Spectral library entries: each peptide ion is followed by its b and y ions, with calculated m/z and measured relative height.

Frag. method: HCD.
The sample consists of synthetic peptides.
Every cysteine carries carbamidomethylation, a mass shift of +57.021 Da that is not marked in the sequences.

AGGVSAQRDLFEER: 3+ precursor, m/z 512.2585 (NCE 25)
129.066 = 0.06 (b2),
175.119 = 0.01 (y1),
186.087 = 0.06 (b3),
285.156 = 0.05 (b4),
290.640 = 0.01 (y4²⁺),
304.162 = 0.03 (y2),
372.188 = 0.01 (b5),
421.709 = 0.01 (b9²⁺),
433.204 = 0.01 (y3),
443.225 = 0.01 (b6),
478.251 = 0.01 (b10²⁺),
482.746 = 0.02 (y7²⁺),
546.775 = 0.05 (y8²⁺),
551.786 = 0.01 (b11²⁺),
580.273 = 0.04 (y4),
582.294 = 0.12 (y9²⁺),
625.810 = 1.00 (y10²⁺),
675.344 = 0.09 (y11²⁺),
693.357 = 0.02 (y5),
703.855 = 0.38 (y12²⁺),
732.365 = 0.42 (y13²⁺),
808.384 = 0.01 (y6),
842.411 = 0.01 (b9),
955.496 = 0.01 (b10)

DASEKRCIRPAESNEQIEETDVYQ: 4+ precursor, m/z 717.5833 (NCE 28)
147.076 = 1.00 (y1),
187.071 = 0.07 (b2),
310.140 = 0.52 (y2),
581.941 = 0.15 (b15³⁺),
624.627 = 0.38 (b16³⁺),
662.322 = 0.15 (b17³⁺),
705.336 = 0.30 (b18³⁺),
707.349 = 0.07 (b12²⁺),
748.350 = 0.22 (b19³⁺),
807.886 = 0.18 (b14²⁺),
820.375 = 0.51 (b21³⁺),
853.398 = 0.12 (b22³⁺),
872.408 = 0.32 (b15²⁺),
936.437 = 0.67 (b16²⁺),
992.979 = 0.47 (b17²⁺),
1057.500 = 0.29 (b18²⁺),
1122.021 = 0.11 (b19²⁺),
1230.059 = 0.41 (b21²⁺),
1279.593 = 0.08 (b22²⁺)

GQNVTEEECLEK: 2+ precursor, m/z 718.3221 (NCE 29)
147.113 = 0.04 (y1),
186.087 = 0.39 (b2),
276.155 = 0.05 (y2),
300.130 = 0.32 (b3),
389.239 = 0.05 (y3),
399.199 = 0.11 (b4),
500.246 = 0.03 (b5),
519.226 = 0.01 (y8²⁺),
549.270 = 0.11 (y4),
678.313 = 0.10 (y5),
807.355 = 0.18 (y6),
936.398 = 0.27 (y7),
1037.446 = 1.00 (y8),
1136.514 = 0.20 (y9),
1250.557 = 0.30 (y10)

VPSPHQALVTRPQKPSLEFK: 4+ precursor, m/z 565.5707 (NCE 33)
147.113 = 0.34 (y1),
197.128 = 0.08 (b2),
259.640 = 0.09 (b5²⁺),
294.181 = 0.37 (y2),
323.669 = 0.32 (b6²⁺),
359.188 = 0.23 (b7²⁺),
360.700 = 0.10 (y6²⁺),
423.224 = 0.07 (y3),
514.972 = 0.13 (y13³⁺),
518.272 = 0.21 (b5),
536.308 = 0.04 (y4),
665.878 = 0.58 (y11²⁺),
706.394 = 0.04 (b13²⁺),
715.412 = 1.00 (y12²⁺),
717.368 = 0.39 (b7),
720.393 = 0.30 (y6),
771.954 = 0.69 (y13²⁺),
807.472 = 0.95 (y14²⁺),
830.452 = 0.07 (b8),
862.484 = 0.12 (b16²⁺),
871.502 = 0.14 (y15²⁺)

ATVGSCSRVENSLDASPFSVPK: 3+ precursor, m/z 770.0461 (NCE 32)
147.113 = 0.14 (y1),
173.092 = 0.26 (b2),
244.166 = 1.00 (y2),
329.182 = 0.05 (b4),
337.697 = 0.05 (y6²⁺),
343.234 = 0.07 (y3),
430.266 = 0.08 (y4),
663.277 = 0.04 (b7),
674.387 = 0.28 (y6),
761.419 = 0.17 (y7),
819.378 = 0.06 (b8),
832.456 = 0.20 (y8),
946.962 = 0.08 (y17²⁺),
947.483 = 0.44 (y9),
990.478 = 0.15 (y18²⁺),
1018.989 = 0.58 (y19²⁺),
1047.489 = 0.12 (b10),
1060.567 = 0.08 (y10),
1068.523 = 0.23 (y20²⁺),
1147.599 = 0.03 (y11),
1161.532 = 0.06 (b11),
1248.564 = 0.07 (b12),
1261.642 = 0.04 (y12),
1476.675 = 0.06 (b14)

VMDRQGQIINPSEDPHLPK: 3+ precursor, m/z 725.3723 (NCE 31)
147.113 = 0.08 (y1),
231.116 = 0.05 (b2),
244.166 = 0.36 (y2),
296.184 = 0.01 (y5²⁺),
357.250 = 0.10 (y3),
408.195 = 0.28 (b7²⁺),
464.737 = 0.24 (b8²⁺),
494.309 = 0.02 (y4),
502.244 = 0.05 (b4),
510.261 = 0.48 (y9²⁺),
521.279 = 0.05 (b9²⁺),
567.283 = 0.07 (y10²⁺),
578.301 = 0.06 (b10²⁺),
591.361 = 0.72 (y5),
630.303 = 0.02 (b5),
687.324 = 0.05 (b6),
706.388 = 0.08 (y6),
815.383 = 1.00 (b7),
835.431 = 0.10 (y7),
909.434 = 0.07 (b16²⁺),
922.463 = 0.19 (y8),
928.467 = 0.94 (b8),
965.976 = 0.01 (b17²⁺),
1019.516 = 0.86 (y9),
1041.551 = 0.32 (b9),
1133.559 = 0.37 (y10),
1155.594 = 0.36 (b10),
1246.643 = 0.06 (y11),
1583.748 = 0.02 (b14)

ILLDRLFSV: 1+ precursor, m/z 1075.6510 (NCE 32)
227.175 = 0.18 (b2),
340.259 = 0.06 (b3),
611.388 = 0.24 (b5),
621.372 = 1.00 (y5),
724.472 = 0.09 (b6),
736.399 = 0.05 (y6),
871.540 = 0.14 (b7),
958.572 = 0.14 (b8)